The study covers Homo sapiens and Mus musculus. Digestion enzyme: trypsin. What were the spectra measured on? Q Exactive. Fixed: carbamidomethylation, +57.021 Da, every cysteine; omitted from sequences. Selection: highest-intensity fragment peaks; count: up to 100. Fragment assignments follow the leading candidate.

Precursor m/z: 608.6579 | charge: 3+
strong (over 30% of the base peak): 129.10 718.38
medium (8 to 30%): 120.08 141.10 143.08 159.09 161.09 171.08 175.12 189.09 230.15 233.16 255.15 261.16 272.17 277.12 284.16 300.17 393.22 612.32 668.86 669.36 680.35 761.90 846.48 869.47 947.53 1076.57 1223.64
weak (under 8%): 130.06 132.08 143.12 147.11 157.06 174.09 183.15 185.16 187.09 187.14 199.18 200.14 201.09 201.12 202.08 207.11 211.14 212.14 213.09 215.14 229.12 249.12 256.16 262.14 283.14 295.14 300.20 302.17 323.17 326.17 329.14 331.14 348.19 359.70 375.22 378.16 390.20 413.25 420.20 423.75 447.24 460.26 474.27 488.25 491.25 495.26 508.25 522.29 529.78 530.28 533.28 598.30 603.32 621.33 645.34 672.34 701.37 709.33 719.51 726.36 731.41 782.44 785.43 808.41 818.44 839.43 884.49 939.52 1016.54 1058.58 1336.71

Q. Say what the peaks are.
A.
mz,ion
175.12,y1
393.22,y3
508.25,y4
621.33,y5
718.38,y6
359.70,y6^2+
846.48,y7
423.75,y7^2+
947.53,y8
474.27,y8^2+
1076.57,y9
1223.64,y10
612.32,y10^2+
1336.71,y11
668.86,y11^2+
761.90,y12^2+
818.44,y13^2+
189.09,b2
302.17,b3
488.25,b4
603.32,y5-18
529.78,y9-18^2+
171.08,b2-18
284.16,b3-18
161.09,a2
460.26,a4
183.15,int. PL-28
187.14,int. TL-28
201.12,int. LD-28
211.14,int. PL
212.14,int. TK-18
215.14,int. TL
229.12,int. LD
230.15,int. TK
233.16,int. LF-28
249.12,int. FE-28
261.16,int. LF
272.17,int. LW-28
277.12,int. FE
300.17,int. LW
326.17,int. PLD
378.16,int. FET
390.20,int. LFE
413.25,int. LWL
447.24,int. WLF
491.25,int. LFET
120.08,immonium F
159.09,immonium W
669.36,y11^2+ 13C

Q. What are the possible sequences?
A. STLWLFETKPLDAFR
Confidence: 0.99